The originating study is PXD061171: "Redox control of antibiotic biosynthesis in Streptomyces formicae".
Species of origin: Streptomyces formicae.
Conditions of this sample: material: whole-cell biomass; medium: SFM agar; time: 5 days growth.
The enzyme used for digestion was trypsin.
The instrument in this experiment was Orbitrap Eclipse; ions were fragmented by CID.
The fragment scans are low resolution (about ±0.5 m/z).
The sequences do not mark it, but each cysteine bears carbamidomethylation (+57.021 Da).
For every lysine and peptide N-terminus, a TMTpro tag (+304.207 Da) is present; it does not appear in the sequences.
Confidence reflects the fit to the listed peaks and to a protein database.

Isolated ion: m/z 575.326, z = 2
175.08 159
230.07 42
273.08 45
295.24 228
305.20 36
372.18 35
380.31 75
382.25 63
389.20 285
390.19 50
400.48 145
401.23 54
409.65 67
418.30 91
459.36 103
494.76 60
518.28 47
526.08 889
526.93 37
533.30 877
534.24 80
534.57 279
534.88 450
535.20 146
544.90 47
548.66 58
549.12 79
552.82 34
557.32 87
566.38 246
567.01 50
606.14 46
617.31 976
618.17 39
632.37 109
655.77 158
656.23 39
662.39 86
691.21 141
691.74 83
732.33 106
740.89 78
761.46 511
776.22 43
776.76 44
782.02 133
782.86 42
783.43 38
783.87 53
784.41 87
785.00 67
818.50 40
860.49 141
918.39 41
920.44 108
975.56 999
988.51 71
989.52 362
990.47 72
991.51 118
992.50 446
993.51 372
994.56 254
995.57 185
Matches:
1. LDVEVDR 99%
Elemental formula: C43[13C]7H85N11[15N]2O17; Matched intensity: 43%; Bond coverage: 6 of 6; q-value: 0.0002; Neutral mass: 1148.637 Da; Order taken from the database: none
Ion assignments:
- b6, 975.56
- y5, 617.31
- b2, 533.30
- b4, 761.46
- y3, 389.20
- prec-H2O++, 566.38
- y1, 175.08
- b5, 860.49
- b3, 632.37
- y6, 732.33
- b1, 418.30
- b2 isotope, 534.24
- y4, 518.28
- y2-NH3, 273.08
- y5 isotope, 618.17
- y3-NH3, 372.18